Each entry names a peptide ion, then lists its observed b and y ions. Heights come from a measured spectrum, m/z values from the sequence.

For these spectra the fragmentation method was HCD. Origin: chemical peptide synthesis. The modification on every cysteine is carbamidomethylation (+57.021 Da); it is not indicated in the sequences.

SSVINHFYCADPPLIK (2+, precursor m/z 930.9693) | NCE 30
147.113,4 = y1 / 260.197,7 = y2 / 274.140,6 = b3 / 373.281,1 = y3
387.224,2 = b4 / 470.334,10 = y4 / 567.386,100 = y5 / 638.326,11 = b6
647.780,2 = b11++ / 696.306,2 = b12++ / 744.832,2 = b13++ / 785.394,10 = b7
913.481,2 = y8 / 948.457,5 = b8 / 1076.544,3 = y9 / 1108.488,2 = b9
1179.525,2 = b10 / 1223.613,3 = y10 / 1294.552,25 = b11

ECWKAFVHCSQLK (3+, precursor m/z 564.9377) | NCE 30
147.113,56 = y1 / 260.197,25 = y2 / 290.081,50 = b2 / 386.692,100 = y6++
436.226,19 = y7++ / 475.287,31 = y4 / 509.761,19 = y8++ / 545.279,62 = y9++
609.327,75 = y10++ / 635.318,100 = y5 / 653.279,19 = b10++ / 675.292,6 = b5
702.366,100 = y11++ / 772.377,81 = y6 / 773.850,12 = b12++ / 782.382,19 = y12++
822.360,12 = b6 / 871.445,12 = y7 / 921.429,12 = b7 / 1018.514,12 = y8
1089.551,25 = y9

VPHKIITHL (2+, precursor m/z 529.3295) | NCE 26
132.102,1 = y1 / 197.128,4 = b2 / 269.161,5 = y2 / 334.187,5 = b3
370.208,4 = y3 / 431.269,100 = y7++ / 462.282,2 = b4 / 463.782,13 = b8++
479.795,43 = y8++ / 483.293,3 = y4 / 575.366,2 = b5 / 596.377,7 = y5
688.450,3 = b6 / 724.472,8 = y6 / 789.498,2 = b7 / 861.531,12 = y7

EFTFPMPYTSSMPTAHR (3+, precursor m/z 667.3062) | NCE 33
175.119,30 = y1 / 277.118,21 = b2 / 291.161,14 = y5++ / 312.178,7 = y2
378.166,12 = b3 / 383.215,8 = y3 / 484.263,9 = y4 / 494.237,3 = y9++
575.769,3 = y10++ / 581.315,100 = y5 / 624.296,74 = y11++ / 689.816,10 = y12++
712.356,17 = y6 / 738.342,16 = y13++ / 799.388,23 = y7 / 811.876,3 = y14++
886.420,41 = y8 / 987.468,46 = y9 / 1150.531,17 = y10 / 1247.584,58 = y11
1378.624,3 = y12

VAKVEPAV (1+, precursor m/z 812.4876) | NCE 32
118.086,1 = y1 / 171.113,5 = b2 / 189.123,16 = y2 / 286.176,37 = y3
299.208,26 = b3 / 398.276,63 = b4 / 415.219,11 = y4 / 527.319,100 = b5
624.372,6 = b6 / 642.382,11 = y6 / 695.409,6 = b7 / 713.419,4 = y7

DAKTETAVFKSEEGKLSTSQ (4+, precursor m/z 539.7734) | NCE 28
147.076,100 = y1 / 187.071,9 = b2 / 234.108,22 = y2 / 315.166,4 = b3
323.656,6 = b6++ / 359.174,3 = b7++ / 408.709,3 = b8++ / 416.214,4 = b4
422.188,2 = y4 / 489.741,3 = y9++ / 535.272,16 = y5 / 541.274,3 = b15+++
545.257,10 = b5 / 546.290,3 = b10++ / 578.968,3 = b16+++ / 597.304,6 = y11++
607.979,7 = b17+++ / 641.662,9 = b18+++ / 646.304,17 = b6 / 654.328,10 = b12++
657.341,6 = y18+++ / 670.672,20 = b19+++ / 670.838,18 = y12++ / 717.341,26 = b7
718.849,7 = b13++ / 720.389,27 = y7 / 747.360,13 = b14++ / 755.891,26 = y14++
806.415,4 = y15++ / 811.407,5 = b15++ / 816.410,13 = b8 / 963.478,5 = b9
1065.506,5 = y10

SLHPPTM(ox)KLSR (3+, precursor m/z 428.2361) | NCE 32
175.119,16 = y1 / 201.123,8 = b2 / 252.169,2 = y4++ / 262.151,16 = y2
325.686,2 = y5++ / 338.182,32 = b3 / 375.235,34 = y3 / 424.737,31 = y7++
435.235,2 = b4 / 473.263,100 = y8++ / 503.330,22 = y4 / 532.288,2 = b5
541.792,6 = y9++ / 633.336,3 = b6 / 650.365,6 = y5 / 751.413,7 = y6
848.466,11 = y7 / 945.519,2 = y8

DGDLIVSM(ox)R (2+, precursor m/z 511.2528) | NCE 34
173.056,19 = b2 / 175.119,6 = y1 / 288.083,100 = b3 / 322.154,2 = y2
401.167,22 = b4 / 409.186,23 = y3 / 508.255,69 = y4 / 514.251,3 = b5
621.339,38 = y5 / 734.423,7 = y6 / 849.450,2 = y7

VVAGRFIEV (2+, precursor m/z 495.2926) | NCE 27
118.086,4 = y1 / 199.144,26 = b2 / 247.129,2 = y2 / 270.181,2 = b3
436.753,2 = b8++ / 445.758,2 = y8++ / 630.372,2 = b6 / 720.404,9 = y6
743.456,10 = b7 / 791.441,100 = y7 / 872.499,10 = b8 / 890.509,11 = y8

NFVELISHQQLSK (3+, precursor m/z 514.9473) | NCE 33
147.113,35 = y1 / 234.145,35 = y2 / 262.119,39 = b2 / 347.229,15 = y3
361.187,19 = b3 / 370.706,22 = y6++ / 414.222,43 = y7++ / 470.764,52 = y8++
475.287,11 = y4 / 527.306,69 = y9++ / 591.828,100 = y10++ / 603.346,26 = y5
641.362,81 = y11++ / 714.896,13 = y12++ / 740.405,31 = y6 / 827.437,89 = y7
940.521,37 = y8 / 1053.605,17 = y9 / 1182.648,6 = y10

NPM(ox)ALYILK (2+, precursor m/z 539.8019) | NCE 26
147.113,10 = y1 / 212.103,5 = b2 / 260.197,9 = y2 / 359.138,3 = b3
373.281,4 = y3 / 430.175,2 = b4 / 434.254,5 = y7++ / 482.780,100 = y8++
536.344,12 = y4 / 543.260,3 = b5 / 649.428,7 = y5 / 706.323,3 = b6
720.465,17 = y6 / 819.407,4 = b7 / 867.501,8 = y7 / 932.491,2 = b8
964.554,1 = y8

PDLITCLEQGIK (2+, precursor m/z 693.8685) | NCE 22
147.113,16 = y1 / 213.087,23 = b2 / 260.197,1 = y2 / 317.218,9 = y3
326.171,53 = b3 / 439.255,42 = b4 / 445.277,9 = y4 / 540.303,13 = b5
574.320,11 = y5 / 587.829,5 = y10++ / 687.404,9 = y6 / 700.333,5 = b6
813.417,4 = b7 / 847.434,28 = y7 / 942.460,8 = b8 / 948.482,100 = y8
1061.566,33 = y9 / 1070.519,6 = b9 / 1127.540,4 = b10 / 1174.650,19 = y10
1240.624,19 = b11 / 1289.677,8 = y11

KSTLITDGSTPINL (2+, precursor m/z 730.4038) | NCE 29
132.102,7 = y1 / 216.134,3 = b2 / 246.145,95 = y2 / 317.182,3 = b3
359.229,4 = y3 / 430.266,12 = b4 / 456.282,87 = y4 / 502.767,1 = b10++
543.350,37 = b5 / 551.293,6 = b11++ / 557.329,7 = y5 / 607.835,3 = b12++
644.398,11 = b6 / 664.856,3 = b13++ / 759.425,16 = b7 / 816.446,7 = b8
903.478,15 = b9 / 917.457,5 = y9 / 1004.526,100 = b10 / 1030.542,1 = y10
1101.579,5 = b11 / 1214.663,57 = b12 / 1328.706,4 = b13